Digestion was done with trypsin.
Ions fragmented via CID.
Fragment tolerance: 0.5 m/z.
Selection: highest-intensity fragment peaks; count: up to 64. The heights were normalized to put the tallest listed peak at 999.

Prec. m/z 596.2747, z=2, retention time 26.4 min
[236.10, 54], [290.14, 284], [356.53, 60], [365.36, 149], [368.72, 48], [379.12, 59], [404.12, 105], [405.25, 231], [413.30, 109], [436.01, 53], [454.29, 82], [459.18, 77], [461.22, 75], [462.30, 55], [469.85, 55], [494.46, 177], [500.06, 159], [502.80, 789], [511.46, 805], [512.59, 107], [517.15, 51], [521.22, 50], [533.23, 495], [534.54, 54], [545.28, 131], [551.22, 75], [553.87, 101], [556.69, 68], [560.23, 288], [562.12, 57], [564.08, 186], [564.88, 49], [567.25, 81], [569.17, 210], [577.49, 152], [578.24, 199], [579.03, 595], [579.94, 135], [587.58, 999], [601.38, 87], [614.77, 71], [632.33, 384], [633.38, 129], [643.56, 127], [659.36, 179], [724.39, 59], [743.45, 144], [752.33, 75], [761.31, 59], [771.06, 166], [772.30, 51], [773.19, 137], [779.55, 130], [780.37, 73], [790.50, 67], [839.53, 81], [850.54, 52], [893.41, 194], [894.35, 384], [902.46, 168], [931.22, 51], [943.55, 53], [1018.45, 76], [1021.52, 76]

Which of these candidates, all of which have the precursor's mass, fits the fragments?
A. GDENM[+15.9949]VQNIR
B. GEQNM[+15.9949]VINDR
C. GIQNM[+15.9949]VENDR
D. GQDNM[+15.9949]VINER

Choose C, GIQNM[+15.9949]VENDR. Per candidate, the matched b and y ions number 1 for A, 5 for B, 12 for C and 1 for D.

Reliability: near certain, 99%
Explained peaks:
  290.14 y_2
  404.12 y_3
  413.30 b_4
  511.46 y_8(2+)
  533.23 y_4
  560.23 b_5
  587.58 parent-18(2+)
  632.33 y_5
  633.38 y_5 isotope
  659.36 b_6
  761.31 y_6-18
  893.41 y_7
  902.46 b_8
  1021.52 y_8